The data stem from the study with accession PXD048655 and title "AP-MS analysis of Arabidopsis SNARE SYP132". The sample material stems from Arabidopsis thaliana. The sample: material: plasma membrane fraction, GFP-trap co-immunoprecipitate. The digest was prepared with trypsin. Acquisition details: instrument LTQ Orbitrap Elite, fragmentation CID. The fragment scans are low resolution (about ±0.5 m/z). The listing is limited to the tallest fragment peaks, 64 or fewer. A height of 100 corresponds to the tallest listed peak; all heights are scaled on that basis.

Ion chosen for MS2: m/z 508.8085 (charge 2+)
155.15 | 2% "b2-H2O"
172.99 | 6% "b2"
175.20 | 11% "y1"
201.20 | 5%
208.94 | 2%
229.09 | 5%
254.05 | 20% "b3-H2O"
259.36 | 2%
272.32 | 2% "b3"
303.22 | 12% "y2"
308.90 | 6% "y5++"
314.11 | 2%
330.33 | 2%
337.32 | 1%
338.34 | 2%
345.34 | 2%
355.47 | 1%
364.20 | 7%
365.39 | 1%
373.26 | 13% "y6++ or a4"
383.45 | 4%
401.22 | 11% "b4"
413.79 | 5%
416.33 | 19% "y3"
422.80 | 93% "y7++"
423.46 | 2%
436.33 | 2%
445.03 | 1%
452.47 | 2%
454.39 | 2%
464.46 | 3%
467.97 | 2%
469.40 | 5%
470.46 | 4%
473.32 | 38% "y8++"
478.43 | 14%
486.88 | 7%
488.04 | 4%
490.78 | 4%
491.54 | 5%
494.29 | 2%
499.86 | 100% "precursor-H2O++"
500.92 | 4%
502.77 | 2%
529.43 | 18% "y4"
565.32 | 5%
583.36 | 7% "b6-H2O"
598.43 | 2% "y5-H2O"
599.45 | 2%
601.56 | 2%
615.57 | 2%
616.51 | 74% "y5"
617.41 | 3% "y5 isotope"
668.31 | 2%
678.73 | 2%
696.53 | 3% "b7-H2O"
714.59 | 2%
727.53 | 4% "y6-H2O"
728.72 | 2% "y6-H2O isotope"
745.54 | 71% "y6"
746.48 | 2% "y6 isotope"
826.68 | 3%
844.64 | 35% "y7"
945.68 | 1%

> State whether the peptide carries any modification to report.
No modifications to list.

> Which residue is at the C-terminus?
R = arginine.

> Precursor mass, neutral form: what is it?
A neutral mass of 1015.602 Da follows from (m/z − 1.00728) × 2.

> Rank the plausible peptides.
ATVESILKR 99%

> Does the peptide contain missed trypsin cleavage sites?
The enzyme failed to cut after K8, giving a count of 1.

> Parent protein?
Trigger factor-like protein TIG, Chloroplastic (TIG, Q8S9L5), residues 162 to 170; number of other genes with the same peptide: 1.

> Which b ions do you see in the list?
b2, b3 and b4.